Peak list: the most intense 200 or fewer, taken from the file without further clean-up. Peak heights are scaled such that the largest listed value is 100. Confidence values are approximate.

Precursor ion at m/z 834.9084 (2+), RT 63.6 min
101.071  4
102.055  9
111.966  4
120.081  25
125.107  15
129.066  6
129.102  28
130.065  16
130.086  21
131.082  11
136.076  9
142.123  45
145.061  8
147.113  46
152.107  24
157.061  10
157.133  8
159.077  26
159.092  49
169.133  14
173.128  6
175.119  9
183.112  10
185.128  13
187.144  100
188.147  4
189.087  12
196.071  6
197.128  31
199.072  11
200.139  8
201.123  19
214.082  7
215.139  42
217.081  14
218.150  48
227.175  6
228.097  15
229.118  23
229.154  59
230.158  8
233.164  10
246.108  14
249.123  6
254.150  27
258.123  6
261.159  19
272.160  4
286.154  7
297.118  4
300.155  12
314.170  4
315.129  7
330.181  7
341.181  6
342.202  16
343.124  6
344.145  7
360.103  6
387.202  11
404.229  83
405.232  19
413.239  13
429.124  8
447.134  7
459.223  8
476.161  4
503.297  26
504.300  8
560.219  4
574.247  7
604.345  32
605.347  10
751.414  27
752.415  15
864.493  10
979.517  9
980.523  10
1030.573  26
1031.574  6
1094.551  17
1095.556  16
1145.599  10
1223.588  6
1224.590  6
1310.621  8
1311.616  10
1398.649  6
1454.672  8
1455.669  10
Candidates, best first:
1. LTGSSEDDLFTVWAK | very high, 99%
Mods: none; Chemical formula: C75H113N17O26; Monoisotopic mass: 1667.8043 Da; Matched intensity: 70%; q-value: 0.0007; Protein's organism: Synechococcus elongatus; Specificity: one end was not made by the enzyme
Peak labels:
102.055  imm. E
120.081  imm. F
129.102  y1-18
130.086  y1-17
131.082  internal-TG-28
145.061  internal-GS
147.113  y1
159.077  internal-TG
159.092  imm. W
187.144  a2
188.147  a2 iso1
189.087  internal-SE-28
197.128  b2-18
199.072  internal-SE-18
200.139  y2-18
201.123  y2-17
215.139  b2
217.081  internal-SE
218.150  y2
228.097  internal-TGS-18
229.118  internal-DL
233.164  internal-LF-28
246.108  internal-TGS
249.123  internal-FT
254.150  b3-18
258.123  internal-WA
261.159  internal-LF
272.160  b3
286.154  internal-VW
341.181  b4-18
344.145  internal-DDL
360.103  internal-EDD
387.202  y3-17
404.229  y3
405.232  y3 iso1
447.134  internal-SEDD
503.297  y4
504.300  y4 iso1
604.345  y5
605.347  y5 iso1
751.414  y6
752.415  y6 iso1
864.493  y7
979.517  y8
980.523  y8 iso1
1094.551  y9
1095.556  y9 iso1
1223.588  y10
1224.590  y10 iso1
1310.621  y11
1311.616  y11 iso1
1454.672  y13
1455.669  y13 iso1

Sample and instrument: The sample originates from Synechococcus elongatus PCC 7942 = FACHB-805. The study examines how thylakoid membranes and photosynthetic complexes are formed in the cyanobacterium Synechococcus elongatus PCC 7942. Thylakoid biogenesis was modulated by light: cultures were grown 14 days under growth light or high light, then the high-light culture was moved to low light for 5 days. Thylakoid membrane proteomes were compared across these stages by label-free quantification. Recorded for this sample: strain: PCC 7942; material: isolated thylakoid membranes; genotype: wild type; medium: BG11; treatment: growth light (40 µmol photons m-2 s-1); time: 14 days. Protein cleavage by trypsin. The peptides were measured on Q Exactive.